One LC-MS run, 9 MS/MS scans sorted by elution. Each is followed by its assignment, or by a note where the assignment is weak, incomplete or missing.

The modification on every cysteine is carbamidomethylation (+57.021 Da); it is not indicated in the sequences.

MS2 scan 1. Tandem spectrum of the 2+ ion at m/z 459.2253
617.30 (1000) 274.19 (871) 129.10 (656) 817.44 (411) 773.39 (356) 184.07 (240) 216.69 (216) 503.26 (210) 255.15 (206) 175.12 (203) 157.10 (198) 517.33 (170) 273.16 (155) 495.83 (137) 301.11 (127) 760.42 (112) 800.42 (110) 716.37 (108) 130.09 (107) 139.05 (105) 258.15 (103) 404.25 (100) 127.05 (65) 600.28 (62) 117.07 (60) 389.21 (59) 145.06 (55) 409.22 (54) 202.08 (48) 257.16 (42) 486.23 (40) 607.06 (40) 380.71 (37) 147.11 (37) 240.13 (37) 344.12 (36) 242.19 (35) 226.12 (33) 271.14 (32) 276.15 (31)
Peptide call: GSGVNNDVR (prob. 99%)
Chemical formula: C35H60N14O15
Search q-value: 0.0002
Measured neutral mass: 916.436 Da
Order not shown by the fragments: G1-S2
What each peak is:
617.30 (1000) [y_5] 274.19 (871) [y_2] 129.10 (656) [int. GV-CO] 817.44 (411) [?] 773.39 (356) [y_7] 184.07 (240) [b_3-H2O] 216.69 (216) [?] 503.26 (210) [y_4] 255.15 (206) [?] 175.12 (203) [y_1] 157.10 (198) [int. GV] 517.33 (170) [?] 273.16 (155) [?] 495.83 (137) [?] 301.11 (127) [?] 760.42 (112) [?] 800.42 (110) [?] 716.37 (108) [y_6] 130.09 (107) [?] 139.05 (105) [?] 258.15 (103) [?] 404.25 (100) [?] 127.05 (65) [b_2-H2O] 600.28 (62) [y_5-NH3] 117.07 (60) [a_2] 389.21 (59) [y_3] 145.06 (55) [b_2] 409.22 (54) [?] 202.08 (48) [b_3] 257.16 (42) [y_2-NH3] 486.23 (40) [y_4-NH3] 607.06 (40) [?] 380.71 (37) [?] 147.11 (37) [?] 240.13 (37) [?] 344.12 (36) [int. NND] 242.19 (35) [?] 226.12 (33) [?] 271.14 (32) [int. GVN] 276.15 (31) [?]

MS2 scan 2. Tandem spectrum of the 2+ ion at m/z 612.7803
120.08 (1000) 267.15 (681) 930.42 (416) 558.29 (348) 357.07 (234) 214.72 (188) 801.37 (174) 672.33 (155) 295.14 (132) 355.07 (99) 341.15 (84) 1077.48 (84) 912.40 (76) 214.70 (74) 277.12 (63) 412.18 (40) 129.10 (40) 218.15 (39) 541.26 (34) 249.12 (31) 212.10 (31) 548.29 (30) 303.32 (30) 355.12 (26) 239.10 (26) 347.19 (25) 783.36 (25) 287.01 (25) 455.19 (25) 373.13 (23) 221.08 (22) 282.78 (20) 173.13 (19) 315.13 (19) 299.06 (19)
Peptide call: FFEENPNEAK (prob. 99%)
Chemical formula: C55H77N13O19
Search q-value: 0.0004
Measured neutral mass: 1223.546 Da
Order not shown by the fragments: P6-N7, A9-K10
What each peak is:
120.08 (1000) [imm(F)] 267.15 (681) [a_2] 930.42 (416) [y_8] 558.29 (348) [y_5] 357.07 (234) [?] 214.72 (188) [?] 801.37 (174) [y_7] 672.33 (155) [y_6] 295.14 (132) [b_2] 355.07 (99) [?] 341.15 (84) [int. ENP] 1077.48 (84) [y_9] 912.40 (76) [y_8-H2O] 214.70 (74) [?] 277.12 (63) [int. FE] 412.18 (40) [int. PNEA] 129.10 (40) [y_1-H2O] 218.15 (39) [y_2] 541.26 (34) [y_5-NH3] 249.12 (31) [int. FE-CO] 212.10 (31) [int. NP] 548.29 (30) [?] 303.32 (30) [?] 355.12 (26) [int. EEN-H2O] 239.10 (26) [?] 347.19 (25) [y_3] 783.36 (25) [y_7-H2O] 287.01 (25) [?] 455.19 (25) [int. ENPN] 373.13 (23) [int. EEN] 221.08 (22) [?] 282.78 (20) [?] 173.13 (19) [?] 315.13 (19) [int. NEA] 299.06 (19) [?]

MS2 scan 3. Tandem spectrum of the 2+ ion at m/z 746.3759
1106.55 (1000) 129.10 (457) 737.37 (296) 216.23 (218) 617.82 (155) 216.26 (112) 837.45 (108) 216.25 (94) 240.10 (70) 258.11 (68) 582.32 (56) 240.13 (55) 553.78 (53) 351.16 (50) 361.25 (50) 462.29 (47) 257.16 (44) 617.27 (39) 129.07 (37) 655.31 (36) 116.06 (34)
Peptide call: EQKPGDFETLTAR (prob. 90%)
Chemical formula: C64H102N18O23
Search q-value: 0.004
Measured neutral mass: 1490.737 Da
Order not shown by the fragments: E1-Q2, P4-D6, F7-R13
What each peak is:
1106.55 (1000) [y_10] 129.10 (457) [?] 737.37 (296) [precursor-H2O 2+] 216.23 (218) [?] 617.82 (155) [y_11 2+] 216.26 (112) [?] 837.45 (108) [y_7] 216.25 (94) [?] 240.10 (70) [b_2-H2O] 258.11 (68) [b_2] 582.32 (56) [?] 240.13 (55) [?] 553.78 (53) [y_10 2+] 351.16 (50) [?] 361.25 (50) [?] 462.29 (47) [?] 257.16 (44) [int. QK] 617.27 (39) [?] 129.07 (37) [?] 655.31 (36) [?] 116.06 (34) [?]

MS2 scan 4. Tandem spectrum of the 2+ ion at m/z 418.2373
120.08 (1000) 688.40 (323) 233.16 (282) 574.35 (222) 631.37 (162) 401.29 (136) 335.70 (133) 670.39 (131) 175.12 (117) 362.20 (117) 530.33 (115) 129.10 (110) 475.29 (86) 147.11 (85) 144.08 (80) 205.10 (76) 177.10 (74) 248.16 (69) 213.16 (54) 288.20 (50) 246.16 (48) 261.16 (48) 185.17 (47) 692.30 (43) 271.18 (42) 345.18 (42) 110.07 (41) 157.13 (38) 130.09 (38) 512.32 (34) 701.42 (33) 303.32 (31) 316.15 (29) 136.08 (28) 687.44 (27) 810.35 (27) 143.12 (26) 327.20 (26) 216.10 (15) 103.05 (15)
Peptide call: FGTEILR (prob. 99%)
Chemical formula: C38H62N10O11
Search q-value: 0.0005
Measured neutral mass: 834.460 Da
Order not shown by the fragments: none
What each peak is:
120.08 (1000) [imm(F)] 688.40 (323) [y_6] 233.16 (282) [?] 574.35 (222) [?] 631.37 (162) [y_5] 401.29 (136) [y_3] 335.70 (133) [y_6-H2O 2+] 670.39 (131) [y_6-H2O] 175.12 (117) [y_1] 362.20 (117) [?] 530.33 (115) [y_4] 129.10 (110) [?] 475.29 (86) [?] 147.11 (85) [?] 144.08 (80) [?] 205.10 (76) [b_2] 177.10 (74) [a_2] 248.16 (69) [?] 213.16 (54) [?] 288.20 (50) [y_2] 246.16 (48) [?] 261.16 (48) [?] 185.17 (47) [?] 692.30 (43) [?] 271.18 (42) [y_2-NH3] 345.18 (42) [?] 110.07 (41) [?] 157.13 (38) [?] 130.09 (38) [?] 512.32 (34) [y_4-H2O] 701.42 (33) [?] 303.32 (31) [?] 316.15 (29) [?] 136.08 (28) [?] 687.44 (27) [?] 810.35 (27) [?] 143.12 (26) [?] 327.20 (26) [?] 216.10 (15) [?] 103.05 (15) [?]

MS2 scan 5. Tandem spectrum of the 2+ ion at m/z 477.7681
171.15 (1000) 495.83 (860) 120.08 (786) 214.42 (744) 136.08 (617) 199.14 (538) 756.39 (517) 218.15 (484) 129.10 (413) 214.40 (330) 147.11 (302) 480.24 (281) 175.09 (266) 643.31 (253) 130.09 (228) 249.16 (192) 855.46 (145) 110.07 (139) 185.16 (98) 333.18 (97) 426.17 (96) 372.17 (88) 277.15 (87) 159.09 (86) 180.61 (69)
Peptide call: VVIYFDAK (prob. 99%)
Chemical formula: C47H71N9O12
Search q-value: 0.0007
Measured neutral mass: 953.522 Da
Order not shown by the fragments: none
What each peak is:
171.15 (1000) [a_2] 495.83 (860) [?] 120.08 (786) [imm(F)] 214.42 (744) [?] 136.08 (617) [imm(Y)] 199.14 (538) [b_2] 756.39 (517) [y_6] 218.15 (484) [y_2] 129.10 (413) [y_1-H2O] 214.40 (330) [?] 147.11 (302) [y_1] 480.24 (281) [y_4] 175.09 (266) [?] 643.31 (253) [y_5] 130.09 (228) [y_1-NH3] 249.16 (192) [int. IY-CO] 855.46 (145) [y_7] 110.07 (139) [?] 185.16 (98) [?] 333.18 (97) [y_3] 426.17 (96) [int. YFD] 372.17 (88) [?] 277.15 (87) [int. IY] 159.09 (86) [?] 180.61 (69) [?]

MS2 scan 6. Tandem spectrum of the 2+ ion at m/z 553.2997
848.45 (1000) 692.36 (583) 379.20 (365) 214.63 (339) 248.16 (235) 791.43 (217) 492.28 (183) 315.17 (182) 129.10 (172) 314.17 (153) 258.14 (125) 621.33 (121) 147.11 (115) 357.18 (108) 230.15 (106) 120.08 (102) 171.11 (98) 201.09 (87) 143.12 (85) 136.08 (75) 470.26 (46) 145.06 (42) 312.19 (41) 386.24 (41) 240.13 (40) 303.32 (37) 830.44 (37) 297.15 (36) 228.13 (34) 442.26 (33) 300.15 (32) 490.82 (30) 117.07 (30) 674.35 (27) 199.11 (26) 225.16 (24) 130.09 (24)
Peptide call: SGIGVAEIMTK (prob. 99%)
Chemical formula: C47H84N12O16S
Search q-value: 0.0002
Measured neutral mass: 1104.585 Da
Order not shown by the fragments: S1-G2
What each peak is:
848.45 (1000) [y_8] 692.36 (583) [y_6] 379.20 (365) [y_3] 214.63 (339) [?] 248.16 (235) [y_2] 791.43 (217) [y_7] 492.28 (183) [y_4] 315.17 (182) [b_4] 129.10 (172) [y_1-H2O] 314.17 (153) [int. AEI] 258.14 (125) [b_3] 621.33 (121) [y_5] 147.11 (115) [y_1] 357.18 (108) [int. GVAE] 230.15 (106) [a_3] 120.08 (102) [?] 171.11 (98) [int. GI] 201.09 (87) [int. AE] 143.12 (85) [int. GI-CO] 136.08 (75) [?] 470.26 (46) [?] 145.06 (42) [b_2] 312.19 (41) [?] 386.24 (41) [?] 240.13 (40) [b_3-H2O] 303.32 (37) [?] 830.44 (37) [y_8-H2O] 297.15 (36) [b_4-H2O] 228.13 (34) [int. GIG] 442.26 (33) [?] 300.15 (32) [int. VAE] 490.82 (30) [?] 117.07 (30) [a_2] 674.35 (27) [y_6-H2O] 199.11 (26) [?] 225.16 (24) [?] 130.09 (24) [y_1-NH3]

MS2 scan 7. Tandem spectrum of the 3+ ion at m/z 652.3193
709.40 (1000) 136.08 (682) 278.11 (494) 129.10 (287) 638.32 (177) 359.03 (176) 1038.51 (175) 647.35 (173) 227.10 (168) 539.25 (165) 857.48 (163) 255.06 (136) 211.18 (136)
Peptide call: YNVSLNPETEAVVTM[Oxidation]GSK (prob. 60%)
Measured neutral mass: 1953.936 Da
What each peak is:
709.40 (1000) [?] 136.08 (682) [imm(Y)] 278.11 (494) [b_2] 129.10 (287) [y_1-H2O] 638.32 (177) [y_6] 359.03 (176) [?] 1038.51 (175) [y_10] 647.35 (173) [?] 227.10 (168) [int. PE] 539.25 (165) [y_5] 857.48 (163) [?] 255.06 (136) [?] 211.18 (136) [?]

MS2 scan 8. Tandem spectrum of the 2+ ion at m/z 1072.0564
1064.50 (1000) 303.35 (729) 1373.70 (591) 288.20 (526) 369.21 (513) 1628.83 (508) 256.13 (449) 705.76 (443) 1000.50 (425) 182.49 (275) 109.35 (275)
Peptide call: TATIQGPTPLVGADVM[Oxidation]ATDLR (prob. 60%)
Measured neutral mass: 2142.098 Da
What each peak is:
1064.50 (1000) [y_10] 303.35 (729) [?] 1373.70 (591) [y_13] 288.20 (526) [y_2] 369.21 (513) [b_4-H2O] 1628.83 (508) [y_16] 256.13 (449) [b_3-H2O] 705.76 (443) [?] 1000.50 (425) [y_10-CH4SO] 182.49 (275) [?] 109.35 (275) [?]

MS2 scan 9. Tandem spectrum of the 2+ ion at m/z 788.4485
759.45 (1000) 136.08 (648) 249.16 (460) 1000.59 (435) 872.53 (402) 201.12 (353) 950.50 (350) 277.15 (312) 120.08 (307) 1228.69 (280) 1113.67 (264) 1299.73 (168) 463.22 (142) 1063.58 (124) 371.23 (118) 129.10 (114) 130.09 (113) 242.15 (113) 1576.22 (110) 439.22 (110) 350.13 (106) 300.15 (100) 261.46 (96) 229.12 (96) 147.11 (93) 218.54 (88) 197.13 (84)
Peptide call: LYADIQLPIFAGVR (prob. 90%)
Chemical formula: C75H118N18O19
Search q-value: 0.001
Measured neutral mass: 1574.882 Da
Order not shown by the fragments: L1-Y2, P8-R14
What each peak is:
759.45 (1000) [y_7] 136.08 (648) [imm(Y)] 249.16 (460) [a_2] 1000.59 (435) [y_9] 872.53 (402) [y_8] 201.12 (353) [int. DI-CO] 950.50 (350) [?] 277.15 (312) [b_2] 120.08 (307) [imm(F)] 1228.69 (280) [y_11] 1113.67 (264) [y_10] 1299.73 (168) [y_12] 463.22 (142) [b_4] 1063.58 (124) [?] 371.23 (118) [?] 129.10 (114) [?] 130.09 (113) [?] 242.15 (113) [int. IQ] 1576.22 (110) [?] 439.22 (110) [?] 350.13 (106) [int. YAD] 300.15 (100) [int. ADI] 261.46 (96) [?] 229.12 (96) [int. DI] 147.11 (93) [?] 218.54 (88) [?] 197.13 (84) [?]

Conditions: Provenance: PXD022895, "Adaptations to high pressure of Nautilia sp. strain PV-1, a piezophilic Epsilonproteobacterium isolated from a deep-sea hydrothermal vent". This one is from Nautilia sp. PV-1. The study examines how hydrostatic pressure affects protein expression in a piezophilic, thermophilic, chemolithoautotrophic deep-sea vent bacterium. Cells were grown in a high-pressure continuous culture at high pressure (20 MPa) and low pressure, and in low-pressure batch culture, and compared by label-free spectral-counting proteomics with two biological and two technical replicates. Sample conditions: strain: PV-1; material: cells; genome: NZ_CP026530. Digested with trypsin. MS used: Q Exactive HF.